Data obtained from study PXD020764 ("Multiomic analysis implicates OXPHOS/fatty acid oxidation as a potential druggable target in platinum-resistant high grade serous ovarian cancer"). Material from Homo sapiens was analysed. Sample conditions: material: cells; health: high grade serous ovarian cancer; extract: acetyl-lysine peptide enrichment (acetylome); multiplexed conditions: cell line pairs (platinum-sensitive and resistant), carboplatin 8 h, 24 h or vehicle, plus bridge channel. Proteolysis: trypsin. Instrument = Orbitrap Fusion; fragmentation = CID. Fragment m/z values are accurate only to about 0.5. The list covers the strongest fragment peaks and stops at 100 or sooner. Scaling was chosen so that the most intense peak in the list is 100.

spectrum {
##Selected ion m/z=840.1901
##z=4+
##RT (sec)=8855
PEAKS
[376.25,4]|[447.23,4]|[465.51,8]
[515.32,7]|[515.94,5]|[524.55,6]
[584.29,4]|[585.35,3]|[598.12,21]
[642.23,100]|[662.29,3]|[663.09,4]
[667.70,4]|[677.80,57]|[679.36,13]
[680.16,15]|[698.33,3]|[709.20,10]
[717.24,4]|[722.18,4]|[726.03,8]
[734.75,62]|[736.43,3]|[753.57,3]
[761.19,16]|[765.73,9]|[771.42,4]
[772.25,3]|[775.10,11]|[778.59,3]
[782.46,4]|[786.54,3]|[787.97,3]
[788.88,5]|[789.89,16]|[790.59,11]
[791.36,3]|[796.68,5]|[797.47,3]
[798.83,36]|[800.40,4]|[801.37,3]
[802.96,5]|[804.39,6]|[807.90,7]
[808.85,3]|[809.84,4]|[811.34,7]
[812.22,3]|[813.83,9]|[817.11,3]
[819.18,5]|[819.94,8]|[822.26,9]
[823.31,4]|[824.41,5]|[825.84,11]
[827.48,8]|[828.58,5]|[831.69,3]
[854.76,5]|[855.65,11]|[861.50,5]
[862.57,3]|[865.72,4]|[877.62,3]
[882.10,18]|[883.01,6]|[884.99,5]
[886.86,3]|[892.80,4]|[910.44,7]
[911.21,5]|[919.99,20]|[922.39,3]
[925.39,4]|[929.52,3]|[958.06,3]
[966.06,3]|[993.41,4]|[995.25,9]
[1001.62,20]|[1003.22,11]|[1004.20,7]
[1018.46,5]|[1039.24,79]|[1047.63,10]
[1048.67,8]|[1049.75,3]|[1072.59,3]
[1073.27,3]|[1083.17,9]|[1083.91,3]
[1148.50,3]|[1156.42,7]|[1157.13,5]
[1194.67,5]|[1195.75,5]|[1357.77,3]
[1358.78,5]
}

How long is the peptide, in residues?
Length: 25 residues.

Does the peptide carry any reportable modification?
Yes, a TMT 6/10/11-plex tag on the N-terminus, carbamidomethylation on C21 and a TMT 6/10/11-plex tag on K25.

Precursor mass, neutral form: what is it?
Using (m/z − 1.00728) × 4, the mass is 3356.731 Da.

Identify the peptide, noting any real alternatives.
1. [+229.1629]-GLALNYSVFYYEIQNAPEQAC[+57.0215]HLAK[+229.1629] (prob. 99%)

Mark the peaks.
642.23 y9²⁺ | 734.75 y11²⁺ | 677.80 y10²⁺ | 798.83 y12²⁺ | 598.12 b9²⁺ | 882.10 b13²⁺ | 761.19 b11²⁺ | 789.89 y12-NH3²⁺ or y12-H2O²⁺ | 679.36 y4-H2O or b10²⁺ | 825.84 b12²⁺ | 1003.22 b15²⁺ | 1047.63 b8 | 1048.67 b8 13C | 1194.67 b9 | 1195.75 b9 13C | 861.50 b6 | 376.25 y1 | 447.23 y2 | 1357.77 b10 | 698.33 b5

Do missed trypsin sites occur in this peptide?
Count: 0.

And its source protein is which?
14-3-3 protein gamma (YWHAG, P61981), residues 174 to 198.